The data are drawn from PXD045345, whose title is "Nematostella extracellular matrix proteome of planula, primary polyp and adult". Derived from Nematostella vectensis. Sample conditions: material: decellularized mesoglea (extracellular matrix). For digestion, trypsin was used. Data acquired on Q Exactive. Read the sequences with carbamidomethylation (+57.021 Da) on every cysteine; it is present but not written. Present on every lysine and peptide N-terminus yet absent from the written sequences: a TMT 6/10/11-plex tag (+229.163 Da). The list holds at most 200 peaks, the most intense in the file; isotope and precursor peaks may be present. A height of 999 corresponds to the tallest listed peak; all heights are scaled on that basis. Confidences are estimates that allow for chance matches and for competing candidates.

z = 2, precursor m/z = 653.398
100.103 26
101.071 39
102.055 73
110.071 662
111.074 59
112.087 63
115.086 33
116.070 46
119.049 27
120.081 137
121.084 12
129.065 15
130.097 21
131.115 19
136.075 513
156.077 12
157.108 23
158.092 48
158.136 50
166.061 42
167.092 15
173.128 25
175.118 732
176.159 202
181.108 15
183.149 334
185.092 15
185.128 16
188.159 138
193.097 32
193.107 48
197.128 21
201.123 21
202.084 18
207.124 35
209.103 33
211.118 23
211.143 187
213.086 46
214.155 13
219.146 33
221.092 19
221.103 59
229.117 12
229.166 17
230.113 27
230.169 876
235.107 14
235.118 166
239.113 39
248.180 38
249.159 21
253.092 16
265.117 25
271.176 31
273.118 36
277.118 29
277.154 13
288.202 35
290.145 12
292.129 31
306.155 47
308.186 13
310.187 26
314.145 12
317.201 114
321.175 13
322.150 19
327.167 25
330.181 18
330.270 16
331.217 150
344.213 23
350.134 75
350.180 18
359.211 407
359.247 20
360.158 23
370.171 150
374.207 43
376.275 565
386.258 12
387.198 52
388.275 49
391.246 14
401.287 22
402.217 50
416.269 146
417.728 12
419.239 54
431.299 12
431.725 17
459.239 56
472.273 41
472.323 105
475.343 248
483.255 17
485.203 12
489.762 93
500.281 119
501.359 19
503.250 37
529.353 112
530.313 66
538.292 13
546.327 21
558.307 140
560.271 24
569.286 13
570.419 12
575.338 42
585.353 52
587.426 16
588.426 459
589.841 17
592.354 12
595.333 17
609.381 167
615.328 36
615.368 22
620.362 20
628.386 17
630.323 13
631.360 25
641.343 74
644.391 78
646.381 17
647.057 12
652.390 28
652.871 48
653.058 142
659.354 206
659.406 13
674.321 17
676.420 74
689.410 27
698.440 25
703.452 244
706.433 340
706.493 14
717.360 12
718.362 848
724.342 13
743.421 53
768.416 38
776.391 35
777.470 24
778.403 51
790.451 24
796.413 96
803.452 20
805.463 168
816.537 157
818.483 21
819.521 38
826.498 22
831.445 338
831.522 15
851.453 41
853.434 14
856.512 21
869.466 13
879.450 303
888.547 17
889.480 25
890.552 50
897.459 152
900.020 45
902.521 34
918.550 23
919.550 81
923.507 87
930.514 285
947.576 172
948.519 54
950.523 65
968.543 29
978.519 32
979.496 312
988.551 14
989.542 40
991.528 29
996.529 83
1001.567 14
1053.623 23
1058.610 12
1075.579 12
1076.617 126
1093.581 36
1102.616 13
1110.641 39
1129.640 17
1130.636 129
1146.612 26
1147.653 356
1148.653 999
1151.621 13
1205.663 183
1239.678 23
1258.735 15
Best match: EMLDLVK
Confidence: probable, 85%
Close rivals: EMLDIVK [unlikely, 15%]
The sequence fits with Ile and with Leu.
Formula: C53[13C]8H106N10[15N]2O16S; Backbone bonds with an ion: 6 of 6; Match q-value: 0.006; Neutral mass: 1304.781 Da; Order not fixed by the main ion series: none
Peak assignments, taking the likeliest candidate:
| m/z | ion |
|---|---|
| 376.275 | y_1 |
| 475.343 | y_2 |
| 588.426 | y_3 |
| 703.452 | y_4 |
| 816.537 | y_5 |
| 947.576 | y_6 |
| 359.211 | b_1 |
| 718.362 | b_4 |
| 831.445 | b_5 |
| 930.514 | b_6 |
| 359.247 | y_1-NH3 |
| 570.419 | y_3-H2O |
| 331.217 | a_1 |
| 575.338 | a_3 |
| 803.452 | a_5 |
| 902.521 | a_6 |
| 644.391 | parent-H2O++ |
| 360.158 | internal MLD |
| 102.055 | E immonium |
| 230.169 | intact tag |